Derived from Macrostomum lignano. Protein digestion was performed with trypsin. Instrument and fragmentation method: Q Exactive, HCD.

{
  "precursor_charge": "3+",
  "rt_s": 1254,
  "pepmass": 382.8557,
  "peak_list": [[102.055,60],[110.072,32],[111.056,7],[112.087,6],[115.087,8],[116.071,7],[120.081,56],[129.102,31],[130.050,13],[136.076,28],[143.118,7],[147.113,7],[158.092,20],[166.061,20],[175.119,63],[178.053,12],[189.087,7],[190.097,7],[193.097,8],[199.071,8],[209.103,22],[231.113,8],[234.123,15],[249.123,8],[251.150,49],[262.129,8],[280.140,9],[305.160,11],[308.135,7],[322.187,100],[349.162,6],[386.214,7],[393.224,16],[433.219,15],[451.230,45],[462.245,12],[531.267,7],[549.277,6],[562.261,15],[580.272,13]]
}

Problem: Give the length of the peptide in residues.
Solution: 10 residues long.

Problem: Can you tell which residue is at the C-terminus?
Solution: The residue is arginine (R).

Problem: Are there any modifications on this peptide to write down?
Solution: No reportable modification.

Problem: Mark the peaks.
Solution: 322.187 (b3), 175.119 (y1), 102.055 (E immonium), 120.081 (F immonium), 251.150 (b2), 451.230 (y3), 110.072 (H immonium), 209.103 (int. HA), 158.092 (y1-NH3), 393.224 (b4), 433.219 (y3-H2O), 562.261 (y4-H2O), 580.272 (y4), 462.245 (b5-H2O), 305.160 (y2-NH3), 280.140 (int. HAA), 112.087 (R-NH3 immonium), 549.277 (b6-H2O)

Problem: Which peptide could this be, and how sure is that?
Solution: IHAASSEEFR
Chance of being right: 99%

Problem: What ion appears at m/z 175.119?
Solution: The identity of the m/z 175.119 peak is y1: the last residue (R), charge 1+.

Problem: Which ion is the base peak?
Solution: m/z 322.187, ion b3, the first 3 residues (IHA), charge 1+.